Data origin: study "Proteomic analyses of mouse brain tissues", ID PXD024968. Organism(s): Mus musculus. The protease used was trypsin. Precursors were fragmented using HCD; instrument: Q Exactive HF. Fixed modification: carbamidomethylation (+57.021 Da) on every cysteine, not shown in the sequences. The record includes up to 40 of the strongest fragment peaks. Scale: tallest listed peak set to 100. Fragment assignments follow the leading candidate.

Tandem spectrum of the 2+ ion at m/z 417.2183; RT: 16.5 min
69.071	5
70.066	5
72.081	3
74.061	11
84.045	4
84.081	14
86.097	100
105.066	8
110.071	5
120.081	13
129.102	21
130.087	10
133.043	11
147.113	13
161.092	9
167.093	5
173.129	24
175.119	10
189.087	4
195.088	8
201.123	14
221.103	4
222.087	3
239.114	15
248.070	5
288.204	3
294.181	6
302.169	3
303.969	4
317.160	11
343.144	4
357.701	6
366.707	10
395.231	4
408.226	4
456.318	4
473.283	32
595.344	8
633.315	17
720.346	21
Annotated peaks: y_1 (175.119) | y_2 (288.204) | y_5 (473.283) | y_6 (633.315) | y_6++ (317.160) | y_7 (720.346) | b_2 (201.123) | b_3-H2O (343.144) | a_2 (173.129) | internal SC (248.070) | L/I immonium (86.097) | C(cam) immonium (133.043)
Top hit: ISCGGAIR
Match probability: 99%
Modifications: only the fixed ones | Calculated mass: 832.4225 Da | Share of listed intensity explained: 55% | Bonds covered: 5 of 7 | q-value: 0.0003 | Protein match: Titin (Ttn, A2ASS6) | Location: 33332-33339 | Protein's organism: Mus musculus | Stretches of unproven order: G4-A6